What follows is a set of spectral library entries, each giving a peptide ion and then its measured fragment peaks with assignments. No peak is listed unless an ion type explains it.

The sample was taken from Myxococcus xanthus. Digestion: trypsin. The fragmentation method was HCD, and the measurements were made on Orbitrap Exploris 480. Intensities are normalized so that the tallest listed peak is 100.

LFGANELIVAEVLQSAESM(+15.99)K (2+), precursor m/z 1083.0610
"1307.650","100" y12
"1208.576","86" y11
"1420.739","56" y13
"728.362","37" b7-NH3
"745.392","36" b7
"1137.562","36" y10
"909.433","35" y8
"615.285","33" b6-NH3
"668.294","32" y6
"1356.746","27" y13-CH4SO
"632.307","27" b6
"1144.595","27" y11-CH4SO
"796.350","26" y7
"1533.836","25" y14
"581.269","22" y5
"1008.500","20" y9
"318.181","18" b3
"841.447","17" b8-NH3
"858.479","16" b8
"1662.878","13" y15
"510.221","12" y4
"357.179","10" int NEL
"1073.544","9" y10-CH4SO
"614.291","9" b6-H2O
"1028.597","9" b10
Confidence in the match: very strong, 99%

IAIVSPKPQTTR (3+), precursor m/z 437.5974
"457.756","100" y8^2
"602.325","80" y5
"599.351","60" y11^2
"414.240","54" y7^2
"507.290","47" y9^2
"827.471","40" y7
"563.832","36" y10^2
"914.503","22" y8
"498.284","16" y9-H2O^2
"365.715","14" y6^2
"313.189","8" int SPK
"730.424","8" y6
"301.667","8" y5^2
Confidence in the match: very strong, 99%

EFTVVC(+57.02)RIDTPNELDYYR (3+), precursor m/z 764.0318
"907.431","100" y14^2
"1007.489","86" y16^2
"858.397","67" y6
"857.897","54" y13^2
"956.966","45" y15^2
"1069.495","43" y8
"360.155","42" b3-H2O
"535.250","39" y8^2
"501.243","34" y3
"729.358","30" y5
"616.274","27" y4
"459.224","24" b4-H2O
"277.118","21" b2
"972.439","20" y7
"1203.581","20" b10-H2O
"576.307","20" b5
"898.923","19" y14-NH3^2
"1170.537","19" y9
"259.108","17" b2-H2O
"378.165","17" b3
"1102.535","16" b9-H2O
"1221.588","11" b10
"849.387","11" y13-NH3^2
"777.879","10" y12^2
"1285.574","9" y10
"998.974","9" y16-NH3^2
"341.145","9" int PNE
"545.248","9" int C(+57.02)RID
"898.423","8" y14-H2O^2
"1120.534","8" b9
Confidence in the match: very strong, 99%

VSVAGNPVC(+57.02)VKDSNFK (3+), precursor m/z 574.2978
"718.353","100" y13^2
"597.302","85" y10^2
"682.834","59" y12^2
"1193.596","42" y10
"997.479","42" y8
"268.166","36" b3-H2O
"811.401","34" y15^2
"767.884","32" y14^2
"260.106","27" int VC(+57.02)
"654.324","20" y11^2
"495.258","20" y4
"258.143","16" int SVA
"738.380","15" y6
"837.440","12" y7
"610.280","12" y5
"1096.547","11" y9
"674.320","9" y12-NH3^2
"342.176","9" int VAGN
"803.391","8" y15-NH3^2+i
"357.158","8" int PVC(+57.02)
"980.463","8" y8-NH3
"286.177","7" b3
"294.181","7" y2
"705.347","7" b14-H2O^2
"802.894","6" y15-NH3^2
"499.239","6" y8^2
Confidence in the match: strong, 90%